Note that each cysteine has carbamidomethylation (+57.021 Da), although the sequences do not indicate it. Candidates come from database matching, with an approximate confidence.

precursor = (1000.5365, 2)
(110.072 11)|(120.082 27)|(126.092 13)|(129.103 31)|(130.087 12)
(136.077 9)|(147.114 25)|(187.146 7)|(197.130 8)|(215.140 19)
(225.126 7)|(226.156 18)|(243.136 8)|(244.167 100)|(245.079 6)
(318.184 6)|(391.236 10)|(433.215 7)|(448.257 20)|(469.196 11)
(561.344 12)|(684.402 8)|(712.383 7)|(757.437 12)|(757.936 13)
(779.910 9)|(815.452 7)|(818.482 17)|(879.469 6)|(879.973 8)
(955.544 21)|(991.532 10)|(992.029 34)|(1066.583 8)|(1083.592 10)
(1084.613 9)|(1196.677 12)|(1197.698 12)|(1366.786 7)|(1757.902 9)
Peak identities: 147.114 y_1 | 244.167 y_2 | 391.236 y_3 | 448.257 y_4 | 561.344 y_5 | 818.482 y_8 | 955.544 y_9 | 1083.592 y_10 | 1196.677 y_11 | 1366.786 y_12 | 757.437 y_13(2+) | 1757.902 y_15 | 879.469 y_15(2+) | 243.136 b_2 | 129.103 y_1-H2O | 130.087 y_1-NH3 | 226.156 y_2-H2O | 1066.583 y_10-NH3 | 225.126 b_2-H2O | 469.196 b_4-H2O | 215.140 a_2 | 991.532 parent-H2O(2+) | 992.029 parent-NH3(2+) | 245.079 internal ED | 318.184 internal FK(+42.01) | 110.072 imm(H) | 120.082 imm(F) | 126.092 imm(K(ac)-NH3) | 757.936 y_13(2+) M+1 | 879.973 y_15(2+) M+1
Putative peptide: ELEDFK(+42.01)LQHGSILGFPK (almost certain)
Elemental formula: C93H142N22O27; Matched intensity: 86%; Bonds covered: 12 of 16; Order not shown by the fragments: E1-L2, E3-D4, G10-I12

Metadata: The sample was obtained from Homo sapiens. Sample conditions: method: Q Exactive, LC-MS/MS. Protease for the digest: trypsin. Fragment ions were generated by HCD.